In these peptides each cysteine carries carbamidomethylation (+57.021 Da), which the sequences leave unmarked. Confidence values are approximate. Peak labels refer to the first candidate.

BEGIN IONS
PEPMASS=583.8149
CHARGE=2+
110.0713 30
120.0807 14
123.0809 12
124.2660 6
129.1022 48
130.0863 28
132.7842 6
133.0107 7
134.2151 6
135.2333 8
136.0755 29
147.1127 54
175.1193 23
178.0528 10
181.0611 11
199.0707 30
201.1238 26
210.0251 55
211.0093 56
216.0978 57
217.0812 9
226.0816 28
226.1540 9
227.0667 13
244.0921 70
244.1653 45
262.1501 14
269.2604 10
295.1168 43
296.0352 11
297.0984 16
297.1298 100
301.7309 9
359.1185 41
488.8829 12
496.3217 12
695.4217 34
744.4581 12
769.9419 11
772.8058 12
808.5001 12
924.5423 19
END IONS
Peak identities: 147.1127 is y1, 496.3217 is y4, 695.4217 is y6, 808.5001 is y7, 244.0921 is b2, 359.1185 is b3, 129.1022 is y1-H2O, 130.0863 is y1-NH3, 226.0816 is b2-H2O, 227.0667 is b2-NH3, 216.0978 is a2, 110.0713 is H immonium
Suggested sequence: NEDIAQHVLK (fairly confident)
Mods: none
Chemical formula: C50H83N15O17
Calculated mass: 1165.6091 Da
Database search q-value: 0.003
Observed mass: 1165.615 Da
Order not fixed by the main ion series: N1-E2, A5-Q6, H7-L9

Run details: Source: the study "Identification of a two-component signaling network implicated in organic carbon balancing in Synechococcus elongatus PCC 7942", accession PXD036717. Biological source: Synechococcus elongatus PCC 7942 = FACHB-805. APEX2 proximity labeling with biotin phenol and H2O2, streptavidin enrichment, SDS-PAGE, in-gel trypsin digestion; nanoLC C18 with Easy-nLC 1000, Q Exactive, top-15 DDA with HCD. Sample details: strain: PCC 7942; material: cells; genotype: sucrose export strain (CscB-SPS); extract: streptavidin-enriched biotinylated proteins; comparison: RpaA-APEX2 bait versus parent strain without fusion. Digestion protease: trypsin. The spectra were recorded on Q Exactive. Note that fragments of known charge are reported as if singly charged.